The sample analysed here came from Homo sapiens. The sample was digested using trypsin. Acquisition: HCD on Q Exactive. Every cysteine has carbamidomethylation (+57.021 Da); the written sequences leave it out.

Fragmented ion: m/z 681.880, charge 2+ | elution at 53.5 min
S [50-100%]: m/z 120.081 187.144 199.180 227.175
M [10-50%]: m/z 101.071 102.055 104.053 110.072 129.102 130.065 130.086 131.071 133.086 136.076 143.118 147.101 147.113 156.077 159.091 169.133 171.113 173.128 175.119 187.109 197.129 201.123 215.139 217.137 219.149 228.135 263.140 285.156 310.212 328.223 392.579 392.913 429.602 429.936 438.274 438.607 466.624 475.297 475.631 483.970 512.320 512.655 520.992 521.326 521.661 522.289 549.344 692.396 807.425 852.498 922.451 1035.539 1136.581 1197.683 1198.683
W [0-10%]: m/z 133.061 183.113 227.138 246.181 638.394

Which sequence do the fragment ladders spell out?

The neutral mass of the precursor (m/z 681.880, 2+) is 1361.745 Da.

Stepping through the y ions from the C-terminus, beginning from water plus a proton (19.018):
y1 147.113: +128.095 = K
y2 246.181: +99.068 = V
y4 522.289: +276.108 = a gap that fits E + F (order open)
y6 692.396: +170.107 = a gap that fits A + V, or G + L/I (order open)
y7 807.425: +115.029 = D
y8 922.451: +115.026 = D
y9 1035.539: +113.088 = L/I
y10 1136.581: +101.042 = T
Gap from the last y ion to MH+: 226.17 = a mass that would fit L/I + L/I

b series, reading in from the N-terminus, initial value a proton (1.007):
b2 227.175: +226.168 = a mass that would fit L/I + L/I
b3 328.223: +101.048 = T

Reading, N- to C-terminus: <gap 226.168>TLDD<gap 170.107><gap 276.108>VK (unresolved stretches are given as masses). Mass does not tell L from I, so L stands for either.

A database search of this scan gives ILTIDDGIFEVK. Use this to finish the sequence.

- IL: calculated 226.168, observed 226.168
- GI: calculated 170.106, observed 170.107
- FE: calculated 276.111, observed 276.108
Calculated mass 1361.744 Da; observed 1361.745 Da.

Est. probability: 99%
Peak identities: 102.055 = imm. E | 120.081 = imm. F | 129.102 = y1-H2O | 130.086 = y1-NH3 | 147.113 = y1 | 199.180 = a2 | 227.175 = b2 | 246.181 = y2 | 310.212 = b3-H2O | 328.223 = b3 | 522.289 = y4 | 692.396 = y6 | 807.425 = y7 | 922.451 = y8 | 1035.539 = y9 | 1136.581 = y10